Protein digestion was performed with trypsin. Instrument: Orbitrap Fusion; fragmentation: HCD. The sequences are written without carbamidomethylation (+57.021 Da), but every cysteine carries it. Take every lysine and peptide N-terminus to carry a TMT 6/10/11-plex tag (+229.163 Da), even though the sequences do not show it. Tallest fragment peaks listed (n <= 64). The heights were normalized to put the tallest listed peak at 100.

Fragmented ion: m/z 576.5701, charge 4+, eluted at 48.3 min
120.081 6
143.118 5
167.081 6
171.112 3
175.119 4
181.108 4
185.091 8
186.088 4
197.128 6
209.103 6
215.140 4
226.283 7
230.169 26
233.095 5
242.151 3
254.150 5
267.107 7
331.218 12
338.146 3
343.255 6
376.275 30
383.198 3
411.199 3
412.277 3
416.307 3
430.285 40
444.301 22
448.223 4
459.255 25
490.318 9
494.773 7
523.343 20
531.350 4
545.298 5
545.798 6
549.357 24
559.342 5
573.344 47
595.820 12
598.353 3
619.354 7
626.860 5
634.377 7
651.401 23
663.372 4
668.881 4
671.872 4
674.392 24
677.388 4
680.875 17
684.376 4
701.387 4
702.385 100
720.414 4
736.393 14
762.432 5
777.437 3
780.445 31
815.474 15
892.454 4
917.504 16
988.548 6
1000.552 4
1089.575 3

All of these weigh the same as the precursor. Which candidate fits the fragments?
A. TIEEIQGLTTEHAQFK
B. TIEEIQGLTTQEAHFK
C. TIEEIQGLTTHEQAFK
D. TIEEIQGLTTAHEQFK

Best fit: D
Counting the matched b and y ions gives 15 for A, 14 for B, 14 for C and 17 for D.

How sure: 0.99
Peak annotations:
F immonium	120.081
int. GL-CO	143.118
int. GL	171.112
int. AH-CO	181.108
int. QG	186.088
int. LT-H2O	197.128
int. AH	209.103
int. LT	215.140
intact tag	230.169
int. IQ	242.151
int. HE	267.107
b1	331.218
int. AHE	338.146
y1	376.275
int. TTAH	411.199
a2	416.307
b2	444.301
y5^2+	459.255
y6^2+	494.773
y2	523.343
y7^2+	545.298
y7^2+ isotope	545.798
b3	573.344
y8^2+	595.820
y3-NH3	634.377
y3	651.401
y10-H2O^2+	671.872
a4	674.392
y10^2+	680.875
b4-H2O	684.376
b4	702.385
y11-NH3^2+	736.393
y4-H2O	762.432
y4	780.445
b5	815.474
y5	917.504
y6	988.548
b7	1000.552